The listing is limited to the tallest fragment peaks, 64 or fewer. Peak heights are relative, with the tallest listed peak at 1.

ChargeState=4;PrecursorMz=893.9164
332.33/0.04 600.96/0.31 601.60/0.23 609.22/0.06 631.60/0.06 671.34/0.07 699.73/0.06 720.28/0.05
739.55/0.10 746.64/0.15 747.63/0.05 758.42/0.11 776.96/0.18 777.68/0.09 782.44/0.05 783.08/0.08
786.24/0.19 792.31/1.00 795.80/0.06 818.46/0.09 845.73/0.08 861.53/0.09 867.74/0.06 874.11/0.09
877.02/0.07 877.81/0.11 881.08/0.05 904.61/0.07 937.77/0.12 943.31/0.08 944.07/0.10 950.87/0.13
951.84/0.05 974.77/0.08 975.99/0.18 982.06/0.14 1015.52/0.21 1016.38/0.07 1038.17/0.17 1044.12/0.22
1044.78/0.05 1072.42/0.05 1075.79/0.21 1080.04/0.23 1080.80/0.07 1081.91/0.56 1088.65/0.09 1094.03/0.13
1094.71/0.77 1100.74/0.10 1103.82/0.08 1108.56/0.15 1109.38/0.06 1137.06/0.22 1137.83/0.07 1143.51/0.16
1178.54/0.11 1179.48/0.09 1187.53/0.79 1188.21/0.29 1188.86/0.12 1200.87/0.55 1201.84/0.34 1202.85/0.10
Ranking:
#1 M[Oxidation]KPGFNPASGGRPEFYFEEGGTPEEVDWIGQK, probability 90%
PTMs: oxidation on M1; Molecular formula: C161H230N40O51S; Calculated mass: 3571.6354 Da; Error: +0.3 ppm; Explained intensity: 22%
Matched peaks: b22^2+ = 1187.53, y10 = 1200.87, y10 isotope = 1201.84, y10^2+ = 600.96, b17^2+ = 950.87, b26^3+ = 943.31, b16^2+ = 877.02, y3 = 332.33

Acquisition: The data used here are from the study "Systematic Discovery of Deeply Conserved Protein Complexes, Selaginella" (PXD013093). Species of origin: Selaginella moellendorffii. Recorded for this sample: run type: fraction series; material: green tissue; extract: native protein extract, size exclusion chromatography; fraction: SEC fraction 26. The protease here was trypsin. Recorded on Orbitrap Fusion Lumos. Expect fragment mass errors of up to 0.5 m/z.